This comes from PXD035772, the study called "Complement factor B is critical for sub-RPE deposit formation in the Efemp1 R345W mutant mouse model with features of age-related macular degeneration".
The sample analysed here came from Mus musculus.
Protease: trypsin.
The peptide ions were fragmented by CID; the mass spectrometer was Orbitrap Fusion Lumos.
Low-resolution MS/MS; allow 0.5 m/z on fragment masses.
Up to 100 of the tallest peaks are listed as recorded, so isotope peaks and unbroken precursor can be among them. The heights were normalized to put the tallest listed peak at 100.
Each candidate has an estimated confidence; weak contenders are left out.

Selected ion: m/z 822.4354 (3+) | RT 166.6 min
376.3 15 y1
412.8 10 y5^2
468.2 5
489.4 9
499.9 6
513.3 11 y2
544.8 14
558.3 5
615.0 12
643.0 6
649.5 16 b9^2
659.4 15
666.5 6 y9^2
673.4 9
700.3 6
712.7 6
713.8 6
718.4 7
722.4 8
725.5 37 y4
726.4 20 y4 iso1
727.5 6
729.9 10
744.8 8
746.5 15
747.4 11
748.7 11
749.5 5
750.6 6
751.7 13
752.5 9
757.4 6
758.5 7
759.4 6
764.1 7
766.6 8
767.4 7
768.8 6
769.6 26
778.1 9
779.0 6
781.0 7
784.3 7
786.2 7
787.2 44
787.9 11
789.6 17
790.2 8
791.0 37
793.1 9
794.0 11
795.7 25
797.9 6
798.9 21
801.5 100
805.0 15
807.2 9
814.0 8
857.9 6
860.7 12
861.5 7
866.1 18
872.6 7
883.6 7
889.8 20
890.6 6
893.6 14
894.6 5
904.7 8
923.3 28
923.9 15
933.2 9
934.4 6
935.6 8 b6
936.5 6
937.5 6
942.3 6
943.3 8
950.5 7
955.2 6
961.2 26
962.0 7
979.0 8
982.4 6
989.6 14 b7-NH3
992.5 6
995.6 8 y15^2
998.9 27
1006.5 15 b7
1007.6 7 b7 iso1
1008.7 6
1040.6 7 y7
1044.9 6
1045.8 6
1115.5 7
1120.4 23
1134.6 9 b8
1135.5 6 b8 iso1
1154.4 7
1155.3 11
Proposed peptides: {"(tmt)-M(ox)VFQALAQYQTDVPDHK(tmt)": 0.80}